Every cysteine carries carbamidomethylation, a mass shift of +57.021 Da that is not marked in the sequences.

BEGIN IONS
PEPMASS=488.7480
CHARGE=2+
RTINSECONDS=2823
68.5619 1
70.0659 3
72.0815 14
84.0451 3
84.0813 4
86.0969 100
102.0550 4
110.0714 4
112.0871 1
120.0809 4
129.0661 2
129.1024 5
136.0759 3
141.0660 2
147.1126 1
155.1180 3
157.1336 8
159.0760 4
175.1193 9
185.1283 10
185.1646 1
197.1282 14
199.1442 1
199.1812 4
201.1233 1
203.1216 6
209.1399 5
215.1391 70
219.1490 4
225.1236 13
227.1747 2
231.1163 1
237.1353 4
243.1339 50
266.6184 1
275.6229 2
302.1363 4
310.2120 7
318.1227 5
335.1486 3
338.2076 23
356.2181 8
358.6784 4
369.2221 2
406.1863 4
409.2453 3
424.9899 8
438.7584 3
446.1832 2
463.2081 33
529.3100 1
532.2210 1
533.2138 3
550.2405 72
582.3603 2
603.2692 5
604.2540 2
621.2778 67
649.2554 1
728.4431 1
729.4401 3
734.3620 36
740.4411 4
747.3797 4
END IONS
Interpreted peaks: y1 +R = 175.1193, y2 +C = 335.1486, y3 +A = 406.1863, y4 +G = 463.2081, y5 +S = 550.2405, y5++ = 275.6229, y6 +A = 621.2778, y7 +L = 734.3620, b2 +EL = 243.1339, b3 +L = 356.2181, y2-NH3 = 318.1227, y4-NH3 = 446.1832, y5-NH3 = 533.2138, y5-H2O++ = 266.6184, y6-H2O = 603.2692, y6-NH3 = 604.2540, y6-H2O++ = 302.1363, y7-H2O++ = 358.6784, b2-H2O = 225.1236, b3-H2O = 338.2076, b4-H2O = 409.2453, a1 = 102.0550, a2 = 215.1391, internal GA = 129.0661, internal AS-H2O = 141.0660, internal LA-CO = 157.1336, internal AS = 159.0760, internal LA = 185.1283, internal LL-CO = 199.1812, internal LL = 227.1747, imm E-H2O = 84.0451, imm L/I = 86.0969, imm R-NH3 = 112.0871
Candidate: ELLASGACR (0.99)
Formula: C39H69N13O14S | Monoisotopic mass: 975.4808 Da | Bonds covered: 7 of 8 | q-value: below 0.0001 | Source protein: Pyochelin synthase PchD (pchD, Q9HWG3) | Species: Pseudomonas aeruginosa | Neutral mass: 975.481 Da

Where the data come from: Organism(s): Pseudomonas aeruginosa PAO1. Sample conditions: strain: PAO1; material: cell lysate; medium: iron-starvation medium. Peptides were generated by digestion with trypsin. Recorded on Q Exactive.